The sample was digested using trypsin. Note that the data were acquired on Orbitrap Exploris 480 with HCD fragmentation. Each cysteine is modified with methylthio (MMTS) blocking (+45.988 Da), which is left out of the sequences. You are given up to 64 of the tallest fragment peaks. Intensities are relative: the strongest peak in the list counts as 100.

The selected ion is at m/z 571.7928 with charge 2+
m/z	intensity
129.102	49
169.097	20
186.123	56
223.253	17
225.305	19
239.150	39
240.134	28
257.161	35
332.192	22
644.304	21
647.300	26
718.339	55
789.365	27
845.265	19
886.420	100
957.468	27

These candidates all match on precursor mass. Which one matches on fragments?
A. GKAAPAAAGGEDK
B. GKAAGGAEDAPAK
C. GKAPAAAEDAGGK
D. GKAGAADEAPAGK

Answer: C

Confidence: confident
Fragment ions: y1-H2O (129.10), b2-NH3 (169.10), b2 (186.12), b3-H2O (239.15), b3-NH3 (240.13), b3 (257.16), y4 (332.19), y7 (647.30), y8 (718.34), y9 (789.37), y10 (886.42), y11 (957.47)